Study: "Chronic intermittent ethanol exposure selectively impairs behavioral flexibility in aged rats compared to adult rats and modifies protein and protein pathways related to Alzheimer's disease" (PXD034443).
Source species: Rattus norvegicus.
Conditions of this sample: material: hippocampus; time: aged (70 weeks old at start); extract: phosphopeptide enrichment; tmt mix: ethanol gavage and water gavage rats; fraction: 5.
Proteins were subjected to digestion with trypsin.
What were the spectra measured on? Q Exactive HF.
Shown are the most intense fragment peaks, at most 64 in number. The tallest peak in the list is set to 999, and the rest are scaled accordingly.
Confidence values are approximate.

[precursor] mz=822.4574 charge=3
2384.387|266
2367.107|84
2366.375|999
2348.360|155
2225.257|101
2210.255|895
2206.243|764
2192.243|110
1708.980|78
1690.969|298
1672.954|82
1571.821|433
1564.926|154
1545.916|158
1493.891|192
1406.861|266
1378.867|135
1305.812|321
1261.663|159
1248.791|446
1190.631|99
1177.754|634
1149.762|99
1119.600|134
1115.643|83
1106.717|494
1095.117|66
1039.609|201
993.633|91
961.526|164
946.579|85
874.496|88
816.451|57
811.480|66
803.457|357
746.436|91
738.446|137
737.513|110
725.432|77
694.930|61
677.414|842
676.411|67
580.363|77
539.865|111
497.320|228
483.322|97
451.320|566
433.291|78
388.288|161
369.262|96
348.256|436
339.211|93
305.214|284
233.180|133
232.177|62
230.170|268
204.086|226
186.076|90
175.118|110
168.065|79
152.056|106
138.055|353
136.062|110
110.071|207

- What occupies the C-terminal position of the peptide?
  K (lysine).

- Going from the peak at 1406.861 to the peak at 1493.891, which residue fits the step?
  The spacing comes out at 87.030. That corresponds to serine (S), residue mass 87.032.

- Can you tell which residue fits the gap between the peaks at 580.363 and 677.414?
  Taking the difference yields 97.051, in agreement with proline (P), residue mass 97.053.

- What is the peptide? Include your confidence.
  [+304.2071]-K[+304.2071]QQLAAGTSAGS[+79.9663]PEK[+304.2071]
Assignment confidence: secure, 99%

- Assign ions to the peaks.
  305.214 = cleaved tag | 339.211 = y3²⁺ | 369.262 = b1²⁺ | 433.291 = b2²⁺ | 451.320 = y1 | 497.320 = b3²⁺ | 580.363 = y2 | 677.414 = y3 | 694.930 = b8-H2O²⁺ | 737.513 = b1 | 738.446 = b9-H2O²⁺ | 746.436 = y4-H3PO4 | 803.457 = y5-H3PO4 | 811.480 = b11²⁺ | 816.451 = precursor-H2O³⁺ | 874.496 = y6-H3PO4 | 961.526 = y7-H3PO4 | 993.633 = b3 | 1106.717 = b4 | 1119.600 = y9-H3PO4 | 1149.762 = a5 | 1177.754 = b5 | 1190.631 = y10-H3PO4 | 1248.791 = b6 | 1261.663 = y11-H3PO4 | 1305.812 = b7 | 1378.867 = a8 | 1406.861 = b8 | 1493.891 = b9 | 1564.926 = b10 | 1690.969 = b12-H3PO4

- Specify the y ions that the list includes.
  y1, y2 and y3.

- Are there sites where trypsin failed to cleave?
  It contains 1, located after K1.

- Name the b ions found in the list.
  b1, b2, b3, b4, b5, b6, b7, b8, b9, b10 and b11.

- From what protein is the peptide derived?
  Treacher Collins Franceschetti syndrome 1, homolog (Predicted), isoform CRA_a (Tcof1_predicted, A6IXE0), residues 1243 to 1257; it is shared, with other genes numbering 1.